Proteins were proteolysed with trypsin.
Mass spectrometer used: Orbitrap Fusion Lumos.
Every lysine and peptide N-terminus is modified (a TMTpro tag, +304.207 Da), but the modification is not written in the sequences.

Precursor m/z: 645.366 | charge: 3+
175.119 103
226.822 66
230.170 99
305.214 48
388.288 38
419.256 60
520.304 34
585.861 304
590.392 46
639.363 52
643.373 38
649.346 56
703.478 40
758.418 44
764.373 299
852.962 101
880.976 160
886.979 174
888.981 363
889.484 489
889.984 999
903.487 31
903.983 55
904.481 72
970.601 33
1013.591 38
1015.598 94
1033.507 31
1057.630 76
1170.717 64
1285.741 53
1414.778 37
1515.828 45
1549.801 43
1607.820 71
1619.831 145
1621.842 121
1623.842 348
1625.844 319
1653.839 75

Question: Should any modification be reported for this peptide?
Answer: No reportable modification.

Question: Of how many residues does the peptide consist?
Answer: 11 residues.

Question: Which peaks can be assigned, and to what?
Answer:
y1+: 175.119
y5+: 970.601
y6+: 1057.630
y7+: 1170.717
y7++: 585.861
y8+: 1285.741
y8++: 643.373
y9+: 1414.778
y10+: 1515.828
y10++: 758.418
b1+: 419.256
b2+: 520.304
b3+: 649.346
b4+: 764.373
y2-NH3+: 590.392
y3-NH3+: 703.478
b7-H2O+: 1033.507
p-H2O+++: 639.363
tag ion: 305.214

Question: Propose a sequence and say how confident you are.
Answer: NTEDLSSYLKR
Reliability: 99%
Close rivals: none close